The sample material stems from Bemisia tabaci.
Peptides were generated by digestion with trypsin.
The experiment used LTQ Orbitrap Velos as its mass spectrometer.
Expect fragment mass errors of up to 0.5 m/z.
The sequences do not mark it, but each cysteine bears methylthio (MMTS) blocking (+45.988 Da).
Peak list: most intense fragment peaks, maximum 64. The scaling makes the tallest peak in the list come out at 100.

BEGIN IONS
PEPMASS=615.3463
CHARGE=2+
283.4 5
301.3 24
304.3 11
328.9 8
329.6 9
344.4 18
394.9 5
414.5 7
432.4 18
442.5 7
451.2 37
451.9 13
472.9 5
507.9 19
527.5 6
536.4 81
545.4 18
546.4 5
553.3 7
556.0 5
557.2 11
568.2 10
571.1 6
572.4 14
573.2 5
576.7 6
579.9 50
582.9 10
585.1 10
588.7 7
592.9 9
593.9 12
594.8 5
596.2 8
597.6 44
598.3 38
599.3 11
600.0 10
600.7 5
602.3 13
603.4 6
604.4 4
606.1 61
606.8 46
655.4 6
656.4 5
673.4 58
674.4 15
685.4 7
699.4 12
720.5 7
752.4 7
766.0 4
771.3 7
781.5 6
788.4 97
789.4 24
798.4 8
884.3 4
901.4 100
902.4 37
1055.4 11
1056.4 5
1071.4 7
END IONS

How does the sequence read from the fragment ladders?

Precursor m/z = 615.3463, charge = 2+, neutral mass = 1228.678 Da.

y fragments, read from the C-terminus, starting with one water and one proton (19.018):
y2 304.3: +285.3 = tentatively E + R, or V + W, order unknown
y3 432.4: +128.1 = K/Q
y4 545.4: +113.0 = L/I
y5 673.4: +128.0 = K/Q
y6 788.4: +115.0 = D
y7 901.4: +113.0 = L/I
Remaining mass between the last y ion and MH+: 328.3 = a gap, not read here

b series, read from the N-terminus, beginning at a proton (1.007):
b? 557.2: +556.2 = a gap, not read here
b? 685.4: +128.2 = K/Q
b? 798.4: +113.0 = L/I
b? 1055.4: +257.0 = tentatively A + W, or E + K/Q, or R + T, order unknown
Remainder from the last b ion to MH+ minus water: 156.3 = R

b 1055.4 plus y 304.3 differs from the neutral mass plus two protons by 129.0 = E

Combined: (328.3 Da)LD(K/Q)L(K/Q)ER. These steps give only the mass of each gap. Mass does not tell L from I, so L stands for either.

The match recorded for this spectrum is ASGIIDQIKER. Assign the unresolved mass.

328.3 Da is ASGI, whose residues add up to 328.175.
The peptide's calculated mass is 1228.678 Da.

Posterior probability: 99%
Fragment matches: y2 +ER at 304.3 | y3 +K at 432.4 | y4 +I at 545.4 | y5 +Q at 673.4 | y6 +D at 788.4 | y6++ at 394.9 | y7 +I at 901.4 | y7++ at 451.2 | y8++ +I at 507.9 | y9++ +G at 536.4 | y10++ +S at 579.9 | b6 at 557.2 | b7 +Q at 685.4 | b8 +I at 798.4 | b10 +KE at 1055.4 | y5-H2O at 655.4 | y6-NH3 at 771.3 | b8-NH3 at 781.5 | precursor-H2O++ at 606.1 | y4 13C at 546.4 | y5 13C at 674.4 | y6 13C at 789.4 | y7 13C at 902.4 | b10 13C at 1056.4